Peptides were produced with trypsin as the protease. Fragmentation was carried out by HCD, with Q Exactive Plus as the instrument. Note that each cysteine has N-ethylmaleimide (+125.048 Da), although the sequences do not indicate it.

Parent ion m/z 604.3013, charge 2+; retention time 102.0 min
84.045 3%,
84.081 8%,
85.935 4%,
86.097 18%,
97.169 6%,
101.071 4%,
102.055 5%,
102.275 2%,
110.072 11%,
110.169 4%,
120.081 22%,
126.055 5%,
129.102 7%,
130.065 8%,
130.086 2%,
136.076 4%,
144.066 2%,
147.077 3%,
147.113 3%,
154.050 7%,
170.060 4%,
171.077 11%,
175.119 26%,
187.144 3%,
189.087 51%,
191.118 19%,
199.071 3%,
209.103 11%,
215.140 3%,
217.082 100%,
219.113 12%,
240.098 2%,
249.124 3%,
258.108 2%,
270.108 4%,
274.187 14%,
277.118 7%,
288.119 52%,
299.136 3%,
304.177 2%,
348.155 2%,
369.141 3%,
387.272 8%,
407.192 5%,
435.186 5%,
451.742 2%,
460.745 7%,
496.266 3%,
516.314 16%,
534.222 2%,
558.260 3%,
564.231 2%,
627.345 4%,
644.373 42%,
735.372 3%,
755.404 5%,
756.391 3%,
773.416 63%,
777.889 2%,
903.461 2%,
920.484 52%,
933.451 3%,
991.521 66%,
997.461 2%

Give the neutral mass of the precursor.
Using (m/z − 1.00728) × 2, the mass is 1206.588 Da.

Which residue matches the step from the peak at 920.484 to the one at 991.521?
The gap equals 71.037 and corresponds to alanine (A), which has a residue mass of 71.037.

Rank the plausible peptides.
  SEAFEQEIVR (confidence 99%)

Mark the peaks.
y1 175.12 | y2 274.19 | y3 387.27 | y4 516.31 | y5 644.37 | y6 773.42 | y7 920.48 | y7^2+ 460.75 | y8 991.52 | y8^2+ 496.27 | b2 217.08 | b3 288.12 | b4 435.19 | b5 564.23 | y5-NH3 627.35 | y6-H2O 755.40 | y6-NH3 756.39 | y7-NH3 903.46 | y7-H2O^2+ 451.74 | b2-H2O 199.07 | b3-H2O 270.11 | a2 189.09 | a4 407.19 | AF-CO internal 191.12 | AF internal 219.11 | EQ-H2O internal 240.10 | FE-CO internal 249.12 | EQ internal 258.11 | FE internal 277.12 | EAF internal 348.16 | FEQE internal 534.22 | imm E-H2O 84.05 | imm L/I 86.10 | imm Q 101.07 | imm E 102.06 | imm F 120.08

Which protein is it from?
Alanine--tRNA ligase, cytoplasmic (AlaRS, Q9VLM8), residues 767 to 776; the same sequence is also encoded elsewhere (other genes: 1).

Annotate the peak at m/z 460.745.
Identity of m/z 460.745: y7^2+ - the last 7 residues (FEQEIVR), charge 2+.

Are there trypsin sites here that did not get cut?
No.